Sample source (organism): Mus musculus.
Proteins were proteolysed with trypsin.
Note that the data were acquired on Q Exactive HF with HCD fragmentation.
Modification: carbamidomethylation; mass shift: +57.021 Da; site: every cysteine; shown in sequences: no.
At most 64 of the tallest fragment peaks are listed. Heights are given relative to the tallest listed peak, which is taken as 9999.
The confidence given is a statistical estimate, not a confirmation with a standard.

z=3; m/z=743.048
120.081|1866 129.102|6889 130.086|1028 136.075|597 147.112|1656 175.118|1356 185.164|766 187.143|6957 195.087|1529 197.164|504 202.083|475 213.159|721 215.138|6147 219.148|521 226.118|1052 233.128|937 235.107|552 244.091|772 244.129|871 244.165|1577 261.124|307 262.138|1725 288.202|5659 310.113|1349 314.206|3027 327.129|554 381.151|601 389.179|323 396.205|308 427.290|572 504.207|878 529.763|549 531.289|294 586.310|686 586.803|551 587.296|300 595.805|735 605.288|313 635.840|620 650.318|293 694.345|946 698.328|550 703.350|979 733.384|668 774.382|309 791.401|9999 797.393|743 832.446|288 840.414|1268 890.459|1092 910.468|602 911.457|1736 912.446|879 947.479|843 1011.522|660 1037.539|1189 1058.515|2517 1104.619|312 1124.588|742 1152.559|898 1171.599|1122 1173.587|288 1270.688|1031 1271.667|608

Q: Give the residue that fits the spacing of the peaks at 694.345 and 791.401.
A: That is a gap of 97.056, so it matches proline (P) (residue mass 97.053).

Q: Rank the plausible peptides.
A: KINETFVDKDFVPYQDIR (99%)

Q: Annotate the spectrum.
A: 791.40 -> y6; 288.20 -> y2; 120.08 -> imm. F; 175.12 -> y1; 840.41 -> b14-NH3 2+; 1037.54 -> y8; 890.46 -> y7; 694.35 -> y5; 1152.56 -> y9; 504.21 -> internal-PYQD; 947.48 -> b8; 595.81 -> b10 2+; 586.31 -> b5; 733.38 -> b6; 136.08 -> imm. Y; 586.80 -> b10-H2O 2+; 389.18 -> internal-PYQ; 774.38 -> y6-NH3; 396.21 -> y6 2+; 587.30 -> b10-NH3 2+; 531.29 -> y4; 1173.59 -> b10-NH3; 832.45 -> b7